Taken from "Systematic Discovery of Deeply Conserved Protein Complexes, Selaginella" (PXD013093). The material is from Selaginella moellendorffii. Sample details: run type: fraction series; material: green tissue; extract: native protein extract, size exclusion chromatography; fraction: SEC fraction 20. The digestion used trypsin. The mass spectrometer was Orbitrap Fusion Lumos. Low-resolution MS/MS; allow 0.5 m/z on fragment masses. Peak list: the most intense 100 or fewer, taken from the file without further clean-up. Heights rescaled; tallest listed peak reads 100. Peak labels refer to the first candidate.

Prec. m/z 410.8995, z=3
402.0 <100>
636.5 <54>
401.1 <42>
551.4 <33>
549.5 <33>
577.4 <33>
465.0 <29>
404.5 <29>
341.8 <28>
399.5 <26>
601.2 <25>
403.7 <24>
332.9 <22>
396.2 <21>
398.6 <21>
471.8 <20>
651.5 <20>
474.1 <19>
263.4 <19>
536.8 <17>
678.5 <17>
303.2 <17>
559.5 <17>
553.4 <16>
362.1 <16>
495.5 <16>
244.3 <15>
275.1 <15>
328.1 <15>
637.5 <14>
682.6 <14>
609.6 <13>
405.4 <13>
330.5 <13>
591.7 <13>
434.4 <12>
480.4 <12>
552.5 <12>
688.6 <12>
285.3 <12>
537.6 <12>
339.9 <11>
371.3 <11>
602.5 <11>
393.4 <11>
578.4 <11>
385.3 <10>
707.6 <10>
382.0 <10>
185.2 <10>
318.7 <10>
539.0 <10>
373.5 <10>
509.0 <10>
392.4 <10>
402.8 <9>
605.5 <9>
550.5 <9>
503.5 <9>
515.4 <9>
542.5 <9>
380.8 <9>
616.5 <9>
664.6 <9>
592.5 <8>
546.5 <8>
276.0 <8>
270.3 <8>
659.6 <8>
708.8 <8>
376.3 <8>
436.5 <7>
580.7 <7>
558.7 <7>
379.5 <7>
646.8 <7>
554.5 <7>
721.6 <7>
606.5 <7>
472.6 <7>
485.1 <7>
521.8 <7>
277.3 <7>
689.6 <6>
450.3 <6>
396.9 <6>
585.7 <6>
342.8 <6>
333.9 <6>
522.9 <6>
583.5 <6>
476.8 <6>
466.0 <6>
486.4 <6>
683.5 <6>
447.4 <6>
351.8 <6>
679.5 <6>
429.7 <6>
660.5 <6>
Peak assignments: y(2) at 303.2 | y(4) at 549.5 | y(5) at 678.5 | y(5)(2+) at 339.9 | y(8)(2+) at 495.5 | y(9)(2+) at 559.5 | b(5) at 553.4 | b(6) at 682.6 | b(6)(2+) at 341.8 | b(8)(2+) at 465.0 | y(4) M+1 at 550.5 | b(5) M+1 at 554.5 | y(5) M+1 at 679.5 | b(6) M+1 at 683.5
Possible peptides:
- LKDPVEFVQR	good, 95%
Molecular formula: C56H91N15O16
Calculated monoisotopic mass: 1229.6768 Da
Precursor error: -0.1 ppm
Protein: Uncharacterized protein CUL3-1 (CUL3-1, D8RP07)
Protein positions: 326-335
Taxon: Selaginella moellendorffii
Measured neutral mass: 1229.677 Da